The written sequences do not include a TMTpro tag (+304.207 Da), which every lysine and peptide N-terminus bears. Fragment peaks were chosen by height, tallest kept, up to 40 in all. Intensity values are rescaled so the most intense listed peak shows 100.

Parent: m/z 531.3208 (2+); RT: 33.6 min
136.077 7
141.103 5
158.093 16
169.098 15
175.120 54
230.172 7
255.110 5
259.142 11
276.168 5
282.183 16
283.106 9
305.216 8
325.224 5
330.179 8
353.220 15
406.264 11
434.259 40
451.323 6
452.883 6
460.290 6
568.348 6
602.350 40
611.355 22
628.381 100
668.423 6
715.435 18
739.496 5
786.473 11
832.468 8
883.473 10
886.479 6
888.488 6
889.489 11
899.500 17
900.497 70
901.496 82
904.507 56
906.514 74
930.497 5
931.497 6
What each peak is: 175.120: y1 +R, 276.168: y2 +T, 460.290: y4 +LA, 628.381: y6 +PA, 434.259: b1 +E, 602.350: b3 +PA, 715.435: b4 +L, 786.473: b5 +A, 158.093: y1-17, 259.142: y2-17, 330.179: y3-17, 611.355: y6-17, 406.264: a1, 141.103: int. PA-28, 169.098: int. PA, 282.183: int. PAL, 353.220: int. PALA, 305.216: whole tag
Matches:
1. EPALATR	99%
Calculated mass: 1060.6201 Da; Precursor mass error: +6.5 ppm; Matched intensity: 49%; Source protein: Microtubule-associated protein 1S (Map1s, Q8C052); Organism: Mus musculus; Observed mass: 1060.627 Da; Order not shown by the fragments: P2-A3

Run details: Sample source (organism): Mus musculus. The sample: run type: fraction series; material: hippocampus; fraction: 27. For digestion, trypsin was used. Tandem mass spectra were obtained on Orbitrap Exploris 480 by means of HCD fragmentation.